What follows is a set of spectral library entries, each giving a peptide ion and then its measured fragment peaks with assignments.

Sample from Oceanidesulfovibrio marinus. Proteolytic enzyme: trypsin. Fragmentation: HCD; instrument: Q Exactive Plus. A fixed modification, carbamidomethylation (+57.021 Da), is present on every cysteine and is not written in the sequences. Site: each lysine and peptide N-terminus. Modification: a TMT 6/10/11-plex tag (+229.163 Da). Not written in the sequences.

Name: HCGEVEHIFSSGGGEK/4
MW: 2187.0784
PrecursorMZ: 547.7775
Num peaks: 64
102.055 16 immonium E
110.071 34 immonium H
115.050 10 GG internal
120.081 13 immonium F
141.066 6
145.061 3 SG internal
159.076 10 GE-CO internal
170.044 3
175.119 4
187.071 14 GE internal
220.545 3
230.170 15 intact tag
244.092 3 GGE internal
244.157 24 y2-H2O++
248.181 3
264.134 2 b2++
264.154 4
267.108 2 EH internal
272.668 6 y3-H2O++
274.187 3
281.673 3 y3++
292.643 3 b3++
301.178 3 y4-H2O++
357.165 7 b4++
360.169 8 b7+++
367.228 7 b1
375.272 3
376.275 100 y1
397.863 7 b8+++
406.698 3 b5++
437.554 3
446.886 6 b9+++
469.893 8
471.220 10 b6++
475.897 3 b10+++
487.307 12 y2-H2O
492.900 6
505.318 20 y2
515.305 3
515.347 5
517.911 6
525.752 20
530.745 3 b7-H2O++
539.249 3
539.750 83 b7++
544.329 4 y3-H2O
562.339 16 y3
582.294 6
596.292 25 b8++
619.361 10 y4
669.826 10 b9++
676.382 9 y5
704.337 8 b10-H2O++
713.331 7
738.845 4
747.854 3 b11-H2O++
763.414 3 y6
776.364 4 b12-H2O++
812.391 4 b5
813.878 3 b13++
842.389 3 b14++
850.445 5 y7
941.433 19 b6
1078.489 3 b7
Match probability: 0.99

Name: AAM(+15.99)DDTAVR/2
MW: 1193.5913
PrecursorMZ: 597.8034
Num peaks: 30
158.092 2 y1-NH3
175.119 10 y1
221.986 2
230.170 3 intact tag
257.160 2 y2-NH3
273.212 2 a1
301.206 2 b1
357.066 2
359.065 1
372.244 1 b2
446.271 11 y4
516.297 3
552.292 2
556.799 1
560.360 2
561.299 5 y5
565.301 5
565.803 100 precursor-CH4SO++
570.307 3 b4-CH4SO
588.796 2 precursor-H2O++
590.291 2
634.304 1 b4
685.334 6 b5-CH4SO
749.334 2 b5
857.419 2 b7-CH4SO
921.414 1 b7
956.484 1 b8-CH4SO
972.470 2
973.476 2
1038.475 1
Match probability: 0.99

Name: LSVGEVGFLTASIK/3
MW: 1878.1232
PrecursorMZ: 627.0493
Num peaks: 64
101.071 2
102.055 2 immonium E
110.071 3
120.081 100 immonium F
136.076 8
145.097 4 TA-CO internal
166.053 20
171.076 2
173.092 4 TA internal
177.102 4 GF-CO internal
183.149 3
197.128 4 LT-H2O internal
205.097 3 GF internal
215.139 5 LT internal
220.900 4
230.170 11 intact tag
233.164 5
235.074 4
242.113 3
244.093 4
253.085 8
276.134 5
292.096 4
310.106 5
343.254 3 b1
344.196 4
376.275 47 y1
379.128 4
391.160 4
397.138 5
401.217 3
407.747 6
423.769 4
436.257 11
444.265 4
489.359 21 y2
509.793 4
529.354 4 b3
542.196 7
558.308 17
576.391 34 y3
582.309 3
586.378 3 b4
607.852 3
616.859 3
636.392 2
647.428 20 y4
671.391 3
677.381 8
705.376 36
715.418 19 b5
745.887 3
748.475 18 y5
790.468 2
814.488 9 b6
818.461 18
841.497 5
861.563 3 y6
871.508 33 b7
931.545 9
988.561 3
990.579 3 a8
1018.577 18 b8
1131.665 3 b9
Match probability: 0.99

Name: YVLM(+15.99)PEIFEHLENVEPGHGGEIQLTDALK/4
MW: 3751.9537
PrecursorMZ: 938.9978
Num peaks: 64
110.071 68 immonium H
120.081 10 immonium F
199.108 10 PE-CO internal
227.102 20 PE internal
230.170 20 intact tag
264.145 11
376.275 81 y1
376.714 10
393.233 11 b1
489.359 44 y2
489.761 18
492.301 12 b2
535.226 17 PGHGGE internal
546.303 11
560.396 72 y3
605.386 16 b3
648.309 10
675.423 59 y4
720.889 19
723.422 33
738.890 11
752.421 41 b4
752.888 37 b10++
755.924 11 y12++
776.471 100 y5
777.933 10
796.426 10
809.431 23 b11++
824.455 13 y14-NH3++
832.962 59 y14++
841.952 11
853.761 15
873.952 19 b12++
875.095 33 b21+++
888.476 10 y15-H2O++
889.555 51 y6
891.458 10
897.476 11 y15++
912.792 15 b22+++
918.483 10
918.731 12
918.993 16
919.240 17
922.998 28 precursor-CH4SO++++
923.247 55 precursor-CH4SO++++ 13C
923.497 54 precursor-CH4SO++++ 13C2
930.975 17 b13++
934.143 19
934.725 18
935.244 20
948.509 11
955.475 28 b23+++
978.516 14 b6
980.508 22 b14++
1000.594 12 y7-NH3
1013.030 24
1017.613 37 y7
1045.028 46 b15++
1068.558 17 y18++
1091.601 11 b7
1125.101 13 y19++
1130.698 17 y8
1367.710 17 b9
1373.783 16 y11
Match probability: 0.99